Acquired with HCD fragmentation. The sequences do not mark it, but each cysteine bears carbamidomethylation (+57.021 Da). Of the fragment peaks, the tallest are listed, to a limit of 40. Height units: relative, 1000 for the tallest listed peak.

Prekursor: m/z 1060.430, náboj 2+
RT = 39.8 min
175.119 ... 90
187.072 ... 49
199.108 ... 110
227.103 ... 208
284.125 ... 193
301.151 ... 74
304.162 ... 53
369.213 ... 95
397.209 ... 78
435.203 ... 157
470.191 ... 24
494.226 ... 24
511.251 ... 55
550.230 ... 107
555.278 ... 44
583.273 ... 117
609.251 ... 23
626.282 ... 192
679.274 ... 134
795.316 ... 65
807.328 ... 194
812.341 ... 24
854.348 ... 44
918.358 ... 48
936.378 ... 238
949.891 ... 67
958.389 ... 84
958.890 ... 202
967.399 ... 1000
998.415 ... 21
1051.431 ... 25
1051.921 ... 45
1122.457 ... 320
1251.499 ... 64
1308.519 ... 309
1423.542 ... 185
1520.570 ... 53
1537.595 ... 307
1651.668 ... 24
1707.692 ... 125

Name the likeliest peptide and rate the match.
{"GEPEGLNDGEWEQEDMER": "near certain, 99%"}

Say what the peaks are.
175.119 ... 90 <y1>
187.072 ... 49 <b2>
199.108 ... 110 <internal EP-CO>
227.103 ... 208 <internal EP>
284.125 ... 193 <b3>
301.151 ... 74 <?>
304.162 ... 53 <y2>
369.213 ... 95 <?>
397.209 ... 78 <internal PEGL>
435.203 ... 157 <y3>
470.191 ... 24 <b5>
494.226 ... 24 <?>
511.251 ... 55 <internal PEGLN>
550.230 ... 107 <y4>
555.278 ... 44 <a6>
583.273 ... 117 <b6>
609.251 ... 23 <?>
626.282 ... 192 <internal PEGLND>
679.274 ... 134 <y5>
795.316 ... 65 <b8-NH3>
807.328 ... 194 <y6>
812.341 ... 24 <b8>
854.348 ... 44 <y14++>
918.358 ... 48 <y7-H2O>
936.378 ... 238 <y7>
949.891 ... 67 <?>
958.389 ... 84 <y16-H2O++>
958.890 ... 202 <y16-NH3++>
967.399 ... 1000 <y16++>
998.415 ... 21 <b10>
1051.431 ... 25 <precursor-H2O++>
1051.921 ... 45 <precursor-NH3++>
1122.457 ... 320 <y8>
1251.499 ... 64 <y9>
1308.519 ... 309 <y10>
1423.542 ... 185 <y11>
1520.570 ... 53 <y12-NH3>
1537.595 ... 307 <y12>
1651.668 ... 24 <?>
1707.692 ... 125 <y14>